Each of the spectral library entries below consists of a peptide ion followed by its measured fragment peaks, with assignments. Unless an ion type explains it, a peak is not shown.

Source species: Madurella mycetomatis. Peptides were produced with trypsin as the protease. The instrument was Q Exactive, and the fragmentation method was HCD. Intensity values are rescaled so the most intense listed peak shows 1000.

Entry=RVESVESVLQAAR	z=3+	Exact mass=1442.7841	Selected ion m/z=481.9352
ProductMz RA        Ion
-----------------------------
158.092   245       y1-NH3
159.114   117       internal SV-CO
175.119   763       y1
187.108   131       internal SV
229.129   129       y2-NH3
242.149   236       internal LQ
317.193   353       y3
385.219   176       b3
428.227   195       y4-NH3
444.257   159       a4
445.253   751       y4
454.242   134       b4-H2O
472.251   455       b4
491.273   162       b9-H2O²⁺
543.324   428       a5
558.337   1000      y5
571.322   584       b5
657.406   96        y6
672.371   173       a6
700.362   603       b6
744.437   270       y7
759.404   220       a7
769.382   473       b7-H2O
787.393   530       b7
858.465   453       a8
873.485   97        y8
886.462   213       b8
$$$$
Est. probability: 99%